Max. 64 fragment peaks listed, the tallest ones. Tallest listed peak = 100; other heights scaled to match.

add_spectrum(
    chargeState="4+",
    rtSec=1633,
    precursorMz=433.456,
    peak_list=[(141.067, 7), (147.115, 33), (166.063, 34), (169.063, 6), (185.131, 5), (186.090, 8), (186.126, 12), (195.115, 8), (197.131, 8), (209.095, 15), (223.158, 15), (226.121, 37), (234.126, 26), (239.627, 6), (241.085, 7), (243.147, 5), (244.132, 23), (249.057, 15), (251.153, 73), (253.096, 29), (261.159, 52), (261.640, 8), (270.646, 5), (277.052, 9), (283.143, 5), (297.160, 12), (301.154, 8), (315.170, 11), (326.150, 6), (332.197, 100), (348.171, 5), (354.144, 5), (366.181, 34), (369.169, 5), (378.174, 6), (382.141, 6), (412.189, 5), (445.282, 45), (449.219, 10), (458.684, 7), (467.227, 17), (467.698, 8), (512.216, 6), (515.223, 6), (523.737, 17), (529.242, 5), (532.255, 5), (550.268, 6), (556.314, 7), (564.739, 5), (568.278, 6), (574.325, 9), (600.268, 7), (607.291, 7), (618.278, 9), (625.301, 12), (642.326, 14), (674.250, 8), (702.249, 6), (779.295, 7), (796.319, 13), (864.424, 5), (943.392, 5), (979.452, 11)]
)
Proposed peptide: IHDTTGKDC(cm)QEIANK
Confidence in the match: 99%
Formula: C70H115N21O28S | Theoretical neutral mass: 1729.7941 Da | Intensity explained: 62% | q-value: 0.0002 | Protein match: Fibrinogen gamma chain (FGG, A0A8D1JIK3) | Organism: Sus scrofa | Residues the ladder does not order: I1-H2, K7-C9
Peak assignments:
- y1, 147.12
- internal IA, 185.13
- internal AN, 186.09
- internal GK, 186.13
- a2, 223.16
- y2-18, 243.15
- y2-17, 244.13
- internal DC(cm)-28, 249.06
- b2, 251.15
- internal HD, 253.10
- y2, 261.16
- internal DC(cm), 277.05
- internal GKD, 301.15
- y3-17, 315.17
- y3, 332.20
- b3-18, 348.17
- internal HDT, 354.14
- b3, 366.18
- y4, 445.28
- b4-18, 449.22
- b4, 467.23
- b9(2+), 515.22
- b5-18, 550.27
- y5-18, 556.31
- b5, 568.28
- y5, 574.33
- b6-18, 607.29
- b6, 625.30

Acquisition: The sample is from Sus scrofa. Vocal fold dECM made by NaCl lysis, nuclease and isopropanol washes, then cryomilling. Lysates run as a single stacking gel band, reduced with DTT, alkylated with iodoacetic acid, trypsin digested. Nano-LC C18 3 h gradient, Orbitrap Fusion, HCD top speed. Sample details: material: small intestinal submucosa; treatment: decellularized (commercial). Digestion of the proteins employed trypsin. These spectra were measured on Orbitrap Fusion.